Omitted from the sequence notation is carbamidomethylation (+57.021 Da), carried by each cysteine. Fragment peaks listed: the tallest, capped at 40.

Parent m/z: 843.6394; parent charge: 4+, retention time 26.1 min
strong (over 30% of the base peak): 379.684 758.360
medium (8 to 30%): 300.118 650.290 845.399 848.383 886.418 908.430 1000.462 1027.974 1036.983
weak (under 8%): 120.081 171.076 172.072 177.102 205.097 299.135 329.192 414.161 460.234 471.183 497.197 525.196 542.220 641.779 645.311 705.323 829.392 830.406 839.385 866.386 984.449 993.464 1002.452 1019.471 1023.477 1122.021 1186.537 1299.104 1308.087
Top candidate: GFSGLDGAKGDTGP[+15.9949]AGPKGEP[+15.9949]GSP[+15.9949]GENGAP[+15.9949]GQMGPR (30%); or GFSGLDGAKGDTGPAGP[+15.9949]KGEP[+15.9949]GSP[+15.9949]GENGAP[+15.9949]GQMGPR (5%)
These differ only in where the modification sits.
Measured neutral mass: 3370.528 Da
What each peak is for the first candidate: 329.192 (y_3), 460.234 (y_4), 645.311 (y_6), 758.360 (y_7), 379.684 (y_7++), 829.392 (y_8), 886.418 (y_9), 1000.462 (y_10), 1186.537 (y_12), 650.290 (y_13++), 984.449 (y_20++), 205.097 (b_2), 705.323 (b_8), 908.430 (b_20++), 993.464 (b_22++), 1036.983 (b_23++), 1122.021 (b_25++), 848.383 (b_28+++), 641.779 (y_13-NH3++), 1027.974 (b_23-H2O++), 177.102 (a_2), 839.385 (precursor-NH3++++), 171.076 (internal GP[+15.9949]), 172.072 (internal NG), 299.135 (internal P[+15.9949]GQ), 300.118 (internal GEP[+15.9949]), 414.161 (internal P[+15.9949]GEN), 471.183 (internal P[+15.9949]GENG), 542.220 (internal P[+15.9949]GENGA), 120.081 (Imm-F)

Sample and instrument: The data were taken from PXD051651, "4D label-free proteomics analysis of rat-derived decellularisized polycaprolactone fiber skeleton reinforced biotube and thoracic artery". The biological material was derived from Rattus norvegicus. Sample details: material: decellularized polycaprolactone fiber reinforced biotube. Protease for the digest: trypsin. Fragmentation: HCD; instrument: Orbitrap Fusion.